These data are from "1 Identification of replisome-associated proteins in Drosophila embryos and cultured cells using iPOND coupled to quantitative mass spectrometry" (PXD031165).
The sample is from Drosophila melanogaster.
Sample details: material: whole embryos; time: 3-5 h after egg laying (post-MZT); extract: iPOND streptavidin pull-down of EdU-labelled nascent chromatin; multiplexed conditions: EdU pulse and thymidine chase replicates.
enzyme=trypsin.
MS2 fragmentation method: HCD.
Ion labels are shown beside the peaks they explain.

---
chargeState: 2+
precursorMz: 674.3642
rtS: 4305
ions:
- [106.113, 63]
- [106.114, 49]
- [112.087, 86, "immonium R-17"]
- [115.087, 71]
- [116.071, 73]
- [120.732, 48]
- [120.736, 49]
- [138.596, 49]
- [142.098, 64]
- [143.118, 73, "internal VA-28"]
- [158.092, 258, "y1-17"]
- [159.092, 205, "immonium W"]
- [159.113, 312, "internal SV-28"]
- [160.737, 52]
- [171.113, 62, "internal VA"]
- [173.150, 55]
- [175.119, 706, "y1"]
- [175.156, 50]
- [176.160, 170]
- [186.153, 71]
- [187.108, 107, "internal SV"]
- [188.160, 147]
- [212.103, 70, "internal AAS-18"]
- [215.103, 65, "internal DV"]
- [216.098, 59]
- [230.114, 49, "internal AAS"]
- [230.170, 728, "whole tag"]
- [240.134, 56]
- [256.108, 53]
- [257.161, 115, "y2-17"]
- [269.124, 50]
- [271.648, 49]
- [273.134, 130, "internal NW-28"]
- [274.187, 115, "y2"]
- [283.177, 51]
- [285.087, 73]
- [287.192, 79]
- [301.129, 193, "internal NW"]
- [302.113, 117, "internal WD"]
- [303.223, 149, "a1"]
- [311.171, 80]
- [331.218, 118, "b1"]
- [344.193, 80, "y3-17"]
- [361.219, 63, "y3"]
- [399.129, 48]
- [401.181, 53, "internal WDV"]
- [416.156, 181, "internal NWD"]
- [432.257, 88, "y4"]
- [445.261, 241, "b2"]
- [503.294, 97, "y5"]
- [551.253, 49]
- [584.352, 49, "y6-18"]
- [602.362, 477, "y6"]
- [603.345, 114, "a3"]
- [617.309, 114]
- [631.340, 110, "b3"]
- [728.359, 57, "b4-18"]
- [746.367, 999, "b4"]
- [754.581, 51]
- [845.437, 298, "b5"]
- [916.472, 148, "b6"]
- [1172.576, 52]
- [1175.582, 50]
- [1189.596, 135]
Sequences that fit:
  (tmt)-TNWDVAASVR, 0.99
PTMs: a TMT 6/10/11-plex tag on the N-terminus | Chemical formula: C56[13C]4H95N16[15N]O18 | Calculated mass: 1346.7146 Da | Mass error: -0.5 ppm | Organism: Drosophila melanogaster | Neutral mass: 1346.714 Da | Residues the ladder does not order: none